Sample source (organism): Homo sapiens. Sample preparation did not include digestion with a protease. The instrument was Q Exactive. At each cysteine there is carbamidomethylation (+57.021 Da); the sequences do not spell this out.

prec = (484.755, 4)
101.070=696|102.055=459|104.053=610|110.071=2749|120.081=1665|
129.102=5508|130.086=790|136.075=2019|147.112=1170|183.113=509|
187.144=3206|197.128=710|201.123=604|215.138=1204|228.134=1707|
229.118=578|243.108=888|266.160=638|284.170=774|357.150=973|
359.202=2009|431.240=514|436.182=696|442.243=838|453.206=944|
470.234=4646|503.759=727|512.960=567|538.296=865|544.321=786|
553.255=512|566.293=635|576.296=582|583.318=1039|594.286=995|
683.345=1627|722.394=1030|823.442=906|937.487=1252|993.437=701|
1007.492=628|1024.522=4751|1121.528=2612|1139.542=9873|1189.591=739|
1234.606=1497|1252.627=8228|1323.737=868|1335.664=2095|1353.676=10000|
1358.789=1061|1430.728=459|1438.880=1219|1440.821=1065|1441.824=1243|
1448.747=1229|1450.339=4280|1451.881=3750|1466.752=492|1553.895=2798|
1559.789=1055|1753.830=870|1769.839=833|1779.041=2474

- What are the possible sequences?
  INNQLTLDSNTKYFHK (high)

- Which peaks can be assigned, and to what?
  immonium Q = 101.07 | immonium H = 110.07 | immonium F = 120.08 | y(1)-H2O+ = 129.10 | y(1)-NH3+ = 130.09 | immonium Y = 136.08 | y(1)+ = 147.11 | int(LT-CO) = 187.14 | int(LT-H2O) = 197.13 | int(LD-CO) = 201.12 | int(LT) = 215.14 | b(2)+ = 228.13 | int(LD) = 229.12 | int(NQ) = 243.11 | y(2)-H2O+ = 266.16 | y(2)+ = 284.17 | int(NNQ) = 357.15 | y(3)+ = 431.24 | b(4)-NH3+ = 453.21 | b(4)+ = 470.23 | y(8)-H2O++ = 503.76 | b(5)-NH3+ = 566.29 | b(5)+ = 583.32 | y(5)+ = 722.39 | y(6)+ = 823.44 | y(7)+ = 937.49 | y(8)-NH3+ = 1007.49 | y(8)+ = 1024.52 | y(9)-H2O+ = 1121.53 | y(9)+ = 1139.54 | y(10)+ = 1252.63 | y(11)-H2O+ = 1335.66 | y(11)+ = 1353.68 | y(12)-H2O+ = 1448.75 | y(12)+ = 1466.75

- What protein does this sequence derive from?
  Apolipoprotein B-100 (APOB, P04114), residues 2877 to 2892.